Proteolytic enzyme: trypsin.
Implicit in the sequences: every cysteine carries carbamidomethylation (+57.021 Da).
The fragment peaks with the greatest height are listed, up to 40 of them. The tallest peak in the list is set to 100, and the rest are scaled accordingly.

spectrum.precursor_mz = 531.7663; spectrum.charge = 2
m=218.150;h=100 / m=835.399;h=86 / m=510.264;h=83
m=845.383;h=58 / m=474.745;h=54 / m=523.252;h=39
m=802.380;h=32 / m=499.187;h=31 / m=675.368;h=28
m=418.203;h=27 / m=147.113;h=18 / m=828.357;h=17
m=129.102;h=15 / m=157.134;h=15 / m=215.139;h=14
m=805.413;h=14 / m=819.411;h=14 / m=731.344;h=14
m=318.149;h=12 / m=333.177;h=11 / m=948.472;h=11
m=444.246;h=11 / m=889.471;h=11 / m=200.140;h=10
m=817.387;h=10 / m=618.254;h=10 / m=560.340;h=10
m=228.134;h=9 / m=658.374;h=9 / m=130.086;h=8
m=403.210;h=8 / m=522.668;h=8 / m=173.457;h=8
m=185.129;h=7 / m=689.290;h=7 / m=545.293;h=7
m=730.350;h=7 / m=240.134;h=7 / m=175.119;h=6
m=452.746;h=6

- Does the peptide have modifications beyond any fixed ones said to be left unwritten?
  Yes; carbamylation on the N-terminus.

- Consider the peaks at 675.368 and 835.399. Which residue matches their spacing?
  Measured gap 160.031 versus residue mass 160.031: a match to cysteine (C) with carbamidomethylation.

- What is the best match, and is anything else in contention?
  - (+43.01)-AICDKVDAK: 85%

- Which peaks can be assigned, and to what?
  y2 218.150
y7 835.399
b7 845.383
y8++ 474.745
parent-NH3++ 523.252
y6 675.368
y7++ 418.203
y1 147.113
b7-NH3 828.357
y1-H2O 129.102
y3 333.177
a2 200.140
y7-H2O 817.387
y5 560.340
b2 228.134
y1-NH3 130.086
b6 730.350

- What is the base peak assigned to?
  m/z 218.150 corresponds to y2, i.e. the last 2 residues (AK), charge 1+.

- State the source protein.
  Serine hydroxymethyltransferase (glyA, Q3ZZG3), residues 185 to 193.

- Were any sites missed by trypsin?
  Uncut after K5; total 1.